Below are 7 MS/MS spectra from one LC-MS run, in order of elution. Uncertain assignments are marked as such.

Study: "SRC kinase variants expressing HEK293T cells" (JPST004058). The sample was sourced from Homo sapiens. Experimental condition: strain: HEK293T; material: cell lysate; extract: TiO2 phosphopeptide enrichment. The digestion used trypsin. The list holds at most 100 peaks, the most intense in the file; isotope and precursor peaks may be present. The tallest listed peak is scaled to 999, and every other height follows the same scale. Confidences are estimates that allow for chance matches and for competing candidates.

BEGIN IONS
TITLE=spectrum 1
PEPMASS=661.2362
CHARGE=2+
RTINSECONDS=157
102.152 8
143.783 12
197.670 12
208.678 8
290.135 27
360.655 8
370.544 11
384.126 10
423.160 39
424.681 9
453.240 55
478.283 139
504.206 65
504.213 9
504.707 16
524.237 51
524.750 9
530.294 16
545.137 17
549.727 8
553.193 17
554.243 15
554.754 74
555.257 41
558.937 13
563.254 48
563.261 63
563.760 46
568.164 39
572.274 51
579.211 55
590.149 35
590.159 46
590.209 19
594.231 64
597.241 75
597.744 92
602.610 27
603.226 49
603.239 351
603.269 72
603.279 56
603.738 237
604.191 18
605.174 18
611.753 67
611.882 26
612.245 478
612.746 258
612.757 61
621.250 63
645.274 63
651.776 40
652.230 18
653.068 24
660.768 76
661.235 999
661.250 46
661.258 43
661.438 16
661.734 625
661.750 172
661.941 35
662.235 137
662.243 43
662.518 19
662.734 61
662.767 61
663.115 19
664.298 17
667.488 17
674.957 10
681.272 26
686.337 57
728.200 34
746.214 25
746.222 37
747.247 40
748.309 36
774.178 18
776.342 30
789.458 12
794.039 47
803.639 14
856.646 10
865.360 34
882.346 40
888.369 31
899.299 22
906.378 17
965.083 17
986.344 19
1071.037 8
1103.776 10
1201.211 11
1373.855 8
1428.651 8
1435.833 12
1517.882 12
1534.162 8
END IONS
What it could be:
  [Gln->pyro-Glu]-QSHSS[Phospho]SS[Phospho]PHPK: moderate, 80%
  [Gln->pyro-Glu]-QSHSSS[Phospho]S[Phospho]PHPK: very low, 15%
The site of the modification is ambiguous.
Fragment assignments, assuming the first: 423.16 b4 | 478.28 y4 | 553.19 y9-H2O 2+ | 579.21 b6-H3PO4 | 590.16 b5 | 612.25 parent-H3PO4 2+ | 612.75 parent-H3PO4 2+ 13C | 645.27 y5 | 652.23 parent-H2O 2+ | 661.24 parent 2+ | 746.21 b7-H3PO4 | 888.37 y8-H3PO4 | 899.30 y7 | 986.34 y8

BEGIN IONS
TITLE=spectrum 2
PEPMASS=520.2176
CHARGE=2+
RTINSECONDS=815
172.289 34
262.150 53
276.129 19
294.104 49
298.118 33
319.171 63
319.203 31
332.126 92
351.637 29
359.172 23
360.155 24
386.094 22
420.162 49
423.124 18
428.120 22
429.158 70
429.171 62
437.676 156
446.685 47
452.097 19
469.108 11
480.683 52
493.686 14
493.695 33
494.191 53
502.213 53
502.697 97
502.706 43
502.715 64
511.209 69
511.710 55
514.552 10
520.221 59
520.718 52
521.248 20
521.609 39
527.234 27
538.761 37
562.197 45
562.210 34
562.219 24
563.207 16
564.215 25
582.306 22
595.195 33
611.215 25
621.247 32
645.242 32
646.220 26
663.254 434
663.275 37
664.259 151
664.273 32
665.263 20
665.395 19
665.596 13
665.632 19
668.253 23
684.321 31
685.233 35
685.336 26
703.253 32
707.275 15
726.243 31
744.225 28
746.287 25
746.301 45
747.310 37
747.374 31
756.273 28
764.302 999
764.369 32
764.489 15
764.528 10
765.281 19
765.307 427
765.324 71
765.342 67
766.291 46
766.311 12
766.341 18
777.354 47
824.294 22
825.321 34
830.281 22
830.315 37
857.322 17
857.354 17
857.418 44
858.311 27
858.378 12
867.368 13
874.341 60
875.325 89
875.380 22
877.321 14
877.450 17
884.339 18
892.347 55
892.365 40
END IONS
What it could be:
  FQTTY[Phospho]GSR: very high, 99%
Theoretical neutral mass: 1038.4172 Da
Fragment assignments: 262.15 y2 | 276.13 b2 | 319.17 y3 | 332.13 y5 2+ | 359.17 b3-H2O | 360.16 b3-NH3 | 437.68 y7-H2O 2+ | 446.69 y7 2+ | 511.21 parent-H2O 2+ | 511.71 parent-H2O 2+ 13C | 562.20 y4 | 645.24 y5-H2O | 646.22 y5-NH3 | 663.25 y5 | 664.26 y5 13C | 665.26 y5 13C2 | 703.25 b5-H2O | 746.29 y6-H2O | 764.30 y6 | 874.34 y7-H2O | 875.33 y7-NH3 | 892.35 y7

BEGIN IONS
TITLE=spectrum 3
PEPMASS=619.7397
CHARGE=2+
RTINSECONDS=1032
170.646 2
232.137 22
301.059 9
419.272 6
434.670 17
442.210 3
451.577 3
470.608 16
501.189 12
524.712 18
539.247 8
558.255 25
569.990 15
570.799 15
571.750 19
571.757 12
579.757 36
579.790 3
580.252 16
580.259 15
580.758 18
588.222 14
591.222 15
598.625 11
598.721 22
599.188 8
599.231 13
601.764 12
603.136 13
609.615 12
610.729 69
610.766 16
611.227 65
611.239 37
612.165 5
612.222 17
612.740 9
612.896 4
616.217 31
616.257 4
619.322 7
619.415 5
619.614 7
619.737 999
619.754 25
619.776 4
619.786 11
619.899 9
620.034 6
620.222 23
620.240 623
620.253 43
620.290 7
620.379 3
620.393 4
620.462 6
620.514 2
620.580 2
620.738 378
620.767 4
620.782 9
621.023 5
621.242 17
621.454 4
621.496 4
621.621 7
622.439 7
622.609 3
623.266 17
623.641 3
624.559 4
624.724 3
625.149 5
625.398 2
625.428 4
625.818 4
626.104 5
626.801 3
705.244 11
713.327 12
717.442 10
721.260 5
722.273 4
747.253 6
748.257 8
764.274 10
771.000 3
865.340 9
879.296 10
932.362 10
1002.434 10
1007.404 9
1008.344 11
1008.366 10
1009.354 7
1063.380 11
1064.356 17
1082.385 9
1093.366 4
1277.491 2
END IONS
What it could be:
  RTY[Phospho]DMMEGR: very high, 99%
Theoretical neutral mass: 1237.4621 Da
Fragment assignments: 232.14 y2 | 501.19 b3 | 588.22 a4 | 599.19 b4-NH3 | 610.73 parent-H2O 2+ | 611.23 parent-H2O 2+ 13C | 611.24 parent-NH3 2+ | 616.22 b4 | 619.74 parent 2+ | 623.27 y5 | 721.26 y6-NH3 | 747.25 b5 | 1064.36 b8 | 1082.39 y8

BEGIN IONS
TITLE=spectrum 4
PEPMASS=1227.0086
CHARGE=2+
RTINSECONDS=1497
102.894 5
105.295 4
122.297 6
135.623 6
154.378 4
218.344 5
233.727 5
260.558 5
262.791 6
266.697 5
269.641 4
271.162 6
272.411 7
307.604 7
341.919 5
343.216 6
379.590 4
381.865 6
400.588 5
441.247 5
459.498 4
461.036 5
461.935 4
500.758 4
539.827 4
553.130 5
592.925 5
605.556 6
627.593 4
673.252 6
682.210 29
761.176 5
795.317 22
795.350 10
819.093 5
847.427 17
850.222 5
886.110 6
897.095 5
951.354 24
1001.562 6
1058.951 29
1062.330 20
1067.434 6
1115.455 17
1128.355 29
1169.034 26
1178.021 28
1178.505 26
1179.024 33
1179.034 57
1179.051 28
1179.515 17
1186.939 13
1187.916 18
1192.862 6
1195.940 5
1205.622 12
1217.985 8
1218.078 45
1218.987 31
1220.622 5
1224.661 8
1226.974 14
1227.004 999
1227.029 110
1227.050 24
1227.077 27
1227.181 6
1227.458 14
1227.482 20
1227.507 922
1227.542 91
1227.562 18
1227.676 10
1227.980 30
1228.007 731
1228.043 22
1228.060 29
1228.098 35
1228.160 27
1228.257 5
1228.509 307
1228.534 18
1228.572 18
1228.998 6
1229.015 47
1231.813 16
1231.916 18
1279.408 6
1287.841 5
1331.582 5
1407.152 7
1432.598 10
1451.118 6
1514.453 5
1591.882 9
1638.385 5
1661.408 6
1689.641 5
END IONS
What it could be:
  RQDS[Phospho]DLVQC[Carbamidomethyl]GVTS[Phospho]PSSAEATGK: very low, 35%
  RQDS[Phospho]DLVQC[Carbamidomethyl]GVT[Phospho]SPSSAEATGK: very low, 25%
  something unlisted: low, 40%
The site of the modification is ambiguous.
Fragment assignments, assuming the first: 682.21 b5 | 795.32 b6 | 847.43 y9 | 1115.46 y11 | 1178.02 parent-H3PO4 2+ | 1217.99 parent-H2O 2+ | 1227.00 parent 2+

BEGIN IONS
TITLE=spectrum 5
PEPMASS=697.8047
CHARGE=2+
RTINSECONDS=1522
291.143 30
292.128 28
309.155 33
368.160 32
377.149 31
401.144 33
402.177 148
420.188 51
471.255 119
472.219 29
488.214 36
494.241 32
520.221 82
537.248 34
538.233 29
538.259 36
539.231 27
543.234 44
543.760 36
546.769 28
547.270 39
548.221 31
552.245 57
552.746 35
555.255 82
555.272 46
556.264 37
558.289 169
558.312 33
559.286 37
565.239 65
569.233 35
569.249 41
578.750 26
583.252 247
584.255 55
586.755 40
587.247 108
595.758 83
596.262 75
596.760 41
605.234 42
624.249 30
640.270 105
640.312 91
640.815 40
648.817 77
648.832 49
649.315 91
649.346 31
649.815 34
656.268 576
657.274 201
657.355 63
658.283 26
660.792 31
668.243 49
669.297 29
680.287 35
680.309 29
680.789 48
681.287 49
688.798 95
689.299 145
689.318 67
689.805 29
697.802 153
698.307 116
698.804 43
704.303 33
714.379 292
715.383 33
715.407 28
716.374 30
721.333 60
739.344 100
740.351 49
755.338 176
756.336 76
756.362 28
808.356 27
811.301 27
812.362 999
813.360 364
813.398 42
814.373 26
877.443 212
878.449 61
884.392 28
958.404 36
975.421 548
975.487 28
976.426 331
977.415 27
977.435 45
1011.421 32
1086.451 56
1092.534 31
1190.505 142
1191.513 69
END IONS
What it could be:
  GFSQYGVSGS[Phospho]PTK: high, 85%
  GFSQYGVSGSPT[Phospho]K: very low, 15%
The site of the modification is ambiguous.
Theoretical neutral mass: 1393.5915 Da
Fragment assignments, assuming the first: 292.13 b3 | 402.18 b4-H2O | 420.19 b4 | 471.26 y5-H3PO4 | 488.21 y9 2+ | 543.23 y10-H2O 2+ | 546.77 y11-H3PO4 2+ | 552.25 y10 2+ | 552.75 y10 2+ 13C | 555.26 a5 | 556.26 a5 13C | 558.29 y6-H3PO4 | 565.24 b5-H2O | 569.23 y5 | 583.25 b5 | 584.26 b5 13C | 586.76 y11-H2O 2+ | 587.25 y11-NH3 2+ | 595.76 y11 2+ | 596.26 y11 2+ 13C | 596.76 y11 2+ 13C2 | 640.27 b6 | 648.82 parent-H3PO4 2+ | 649.32 parent-H3PO4 2+ 13C | 649.82 parent-H3PO4 2+ 13C2 | 656.27 y6 | 657.27 y6 13C | 657.36 y7-H3PO4 | 658.28 y6 13C2 | 660.79 y12-NH3 2+ | 669.30 y12 2+ | 688.80 parent-H2O 2+ | 689.30 parent-NH3 2+ | 689.81 parent-NH3 2+ 13C | 697.80 parent 2+ | 698.31 parent 2+ 13C | 698.80 parent 2+ 13C2 | 714.38 y8-H3PO4 | 715.38 y8-H3PO4 13C | 721.33 b7-H2O | 739.34 b7 | 740.35 b7 13C | 755.34 y7 | 756.34 y7 13C | 808.36 b8-H2O | 812.36 y8 | 813.36 y8 13C | 877.44 y9-H3PO4 | 878.45 y9-H3PO4 13C | 958.40 y9-NH3 | 975.42 y9 | 976.43 y9 13C | 977.44 y9 13C2 | 1086.45 y10-NH3 | 1092.53 y11-H3PO4 | 1190.51 y11 | 1191.51 y11 13C

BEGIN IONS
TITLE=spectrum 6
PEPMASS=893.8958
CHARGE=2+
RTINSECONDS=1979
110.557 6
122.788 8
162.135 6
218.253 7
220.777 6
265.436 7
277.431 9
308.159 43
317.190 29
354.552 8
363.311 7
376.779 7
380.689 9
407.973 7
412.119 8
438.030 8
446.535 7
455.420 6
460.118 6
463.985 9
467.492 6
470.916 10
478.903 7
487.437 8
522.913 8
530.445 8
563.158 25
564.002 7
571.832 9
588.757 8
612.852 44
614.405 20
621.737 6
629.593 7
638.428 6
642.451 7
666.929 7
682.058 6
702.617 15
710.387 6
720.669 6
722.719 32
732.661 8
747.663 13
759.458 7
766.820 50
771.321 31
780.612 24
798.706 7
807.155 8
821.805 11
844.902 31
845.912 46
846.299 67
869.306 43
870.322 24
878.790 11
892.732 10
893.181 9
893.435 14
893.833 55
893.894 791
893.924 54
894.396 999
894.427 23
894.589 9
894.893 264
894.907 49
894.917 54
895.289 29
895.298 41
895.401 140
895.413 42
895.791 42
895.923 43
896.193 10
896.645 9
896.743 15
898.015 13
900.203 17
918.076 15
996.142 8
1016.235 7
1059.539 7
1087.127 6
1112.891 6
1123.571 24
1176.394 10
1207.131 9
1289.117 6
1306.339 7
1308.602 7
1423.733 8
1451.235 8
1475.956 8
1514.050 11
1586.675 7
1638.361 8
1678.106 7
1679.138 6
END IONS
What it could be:
  GDFY[Phospho]TAHGEDALLAAR: high, 90%
Theoretical neutral mass: 1785.7723 Da
Fragment assignments: 317.19 y3 | 563.16 b4 | 614.41 y6 | 771.32 b14 2+ | 844.90 parent-H3PO4 2+ | 893.89 parent 2+ | 894.40 parent 2+ 13C | 894.89 parent 2+ 13C2 | 1123.57 y11

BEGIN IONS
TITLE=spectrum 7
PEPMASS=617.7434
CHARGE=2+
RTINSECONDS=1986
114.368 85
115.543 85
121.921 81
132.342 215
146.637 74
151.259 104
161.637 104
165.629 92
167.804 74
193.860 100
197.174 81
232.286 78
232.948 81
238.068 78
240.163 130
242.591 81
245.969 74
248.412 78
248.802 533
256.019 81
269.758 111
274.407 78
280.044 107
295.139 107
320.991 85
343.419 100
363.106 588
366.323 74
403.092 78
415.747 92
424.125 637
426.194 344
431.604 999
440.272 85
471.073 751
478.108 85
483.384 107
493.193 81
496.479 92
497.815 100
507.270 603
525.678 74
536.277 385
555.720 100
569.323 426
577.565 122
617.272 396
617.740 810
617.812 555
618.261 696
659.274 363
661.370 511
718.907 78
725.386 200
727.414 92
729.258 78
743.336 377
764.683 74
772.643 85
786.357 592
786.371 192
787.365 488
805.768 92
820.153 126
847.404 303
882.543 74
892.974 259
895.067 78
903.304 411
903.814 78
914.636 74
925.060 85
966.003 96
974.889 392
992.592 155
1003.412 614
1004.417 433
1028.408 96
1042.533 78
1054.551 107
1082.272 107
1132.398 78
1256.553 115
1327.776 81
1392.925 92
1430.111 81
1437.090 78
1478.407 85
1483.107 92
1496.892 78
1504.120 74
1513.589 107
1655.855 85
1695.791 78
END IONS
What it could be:
  AC[Carbamidomethyl]GC[Carbamidomethyl]PLY[Phospho]WK: high, 90%
Theoretical neutral mass: 1233.4712 Da
Fragment assignments: 617.74 parent 2+ | 659.27 b6 | 786.36 y5 | 787.37 y5 13C | 1003.41 y7 | 1004.42 y7 13C